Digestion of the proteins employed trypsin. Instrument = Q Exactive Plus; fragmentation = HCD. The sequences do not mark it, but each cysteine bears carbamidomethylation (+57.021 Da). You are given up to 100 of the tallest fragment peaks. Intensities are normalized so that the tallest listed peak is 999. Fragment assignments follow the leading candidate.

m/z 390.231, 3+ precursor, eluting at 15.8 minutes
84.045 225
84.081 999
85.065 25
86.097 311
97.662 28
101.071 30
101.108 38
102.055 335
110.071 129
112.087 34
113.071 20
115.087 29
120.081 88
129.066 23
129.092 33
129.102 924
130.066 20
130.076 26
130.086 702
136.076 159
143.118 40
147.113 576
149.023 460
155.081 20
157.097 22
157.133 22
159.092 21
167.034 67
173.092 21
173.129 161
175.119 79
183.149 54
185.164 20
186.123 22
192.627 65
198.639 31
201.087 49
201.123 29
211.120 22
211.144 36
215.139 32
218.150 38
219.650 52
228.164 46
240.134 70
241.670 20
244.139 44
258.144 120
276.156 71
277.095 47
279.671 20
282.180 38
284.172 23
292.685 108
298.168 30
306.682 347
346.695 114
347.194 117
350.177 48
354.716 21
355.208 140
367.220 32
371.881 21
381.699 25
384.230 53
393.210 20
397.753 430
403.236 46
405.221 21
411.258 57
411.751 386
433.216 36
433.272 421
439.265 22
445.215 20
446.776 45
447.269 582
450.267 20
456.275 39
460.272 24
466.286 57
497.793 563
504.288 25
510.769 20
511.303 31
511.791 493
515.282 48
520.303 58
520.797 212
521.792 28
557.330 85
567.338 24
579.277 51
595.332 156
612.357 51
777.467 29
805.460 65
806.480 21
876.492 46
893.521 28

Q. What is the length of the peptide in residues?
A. A total of 10 residues.

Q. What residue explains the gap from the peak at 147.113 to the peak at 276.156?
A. The residue mass of glutamate (E) is 129.043, which matches the gap of 129.043.

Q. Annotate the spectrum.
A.
147.113 → y1
276.156 → y2
347.194 → y3
460.272 → y4
557.330 → y5
192.627 → b3^2+
612.357 → b5
306.682 → b5^2+
355.208 → b6^2+
411.751 → b7^2+
447.269 → b8^2+
511.791 → b9^2+
129.102 → y1-H2O
130.086 → y1-NH3
258.144 → y2-H2O
130.066 → y2-NH3^2+
211.120 → b2-NH3
367.220 → b3-NH3
466.286 → b4-NH3
595.332 → b5-NH3
298.168 → b5-NH3^2+
346.695 → b6-NH3^2+
805.460 → b7-NH3
403.236 → b7-NH3^2+
384.230 → prec-H2O^3+
282.180 → internal-PLA
84.045 → imm(E-H2O)
84.081 → imm(K-NH3)
86.097 → imm(L/I)
101.108 → imm(K)
102.055 → imm(E)
112.087 → imm(R-NH3)

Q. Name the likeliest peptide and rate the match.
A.
* ARRVQ[Deamidated]PLAEK, 98%

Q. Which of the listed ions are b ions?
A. b3, b5, b6, b7, b8 and b9.

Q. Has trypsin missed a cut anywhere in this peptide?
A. 2, after R2 and R3.

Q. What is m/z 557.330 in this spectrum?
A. The ion y5 accounts for m/z 557.330: the last 5 residues (PLAEK), charge 1+.

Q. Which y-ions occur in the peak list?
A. y1, y2, y3, y4 and y5.